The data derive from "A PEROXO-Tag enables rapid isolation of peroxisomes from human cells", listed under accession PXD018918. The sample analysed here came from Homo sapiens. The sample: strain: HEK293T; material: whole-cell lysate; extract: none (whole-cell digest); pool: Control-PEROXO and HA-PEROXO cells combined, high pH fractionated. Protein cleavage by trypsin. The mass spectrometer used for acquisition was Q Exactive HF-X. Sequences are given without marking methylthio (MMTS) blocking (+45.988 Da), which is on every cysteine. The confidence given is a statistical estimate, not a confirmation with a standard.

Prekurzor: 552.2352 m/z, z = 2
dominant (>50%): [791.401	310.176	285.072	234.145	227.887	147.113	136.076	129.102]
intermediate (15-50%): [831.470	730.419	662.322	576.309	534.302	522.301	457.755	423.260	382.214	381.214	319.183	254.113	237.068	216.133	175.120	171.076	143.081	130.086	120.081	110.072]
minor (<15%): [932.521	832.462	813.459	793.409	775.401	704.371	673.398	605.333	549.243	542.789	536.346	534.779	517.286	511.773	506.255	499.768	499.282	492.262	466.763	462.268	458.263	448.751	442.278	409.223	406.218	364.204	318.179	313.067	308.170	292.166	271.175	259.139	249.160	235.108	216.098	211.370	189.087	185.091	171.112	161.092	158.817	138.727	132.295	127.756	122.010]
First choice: CYSQNSSLR, secure
Mods: only the fixed ones
Molecular formula: C43H70N14O16S2
Taxon: Homo sapiens
Measured neutral mass: 1102.456 Da
Residues the ladder does not order: C1-Y2, S6-L8
Peaks accounted for: 122.010 a1, 136.076 immonium Y, 175.120 y1, 271.175 y2-NH3, 285.072 a2, 313.067 b2, 462.268 y4, 576.309 y5, 704.371 y6, 791.401 y7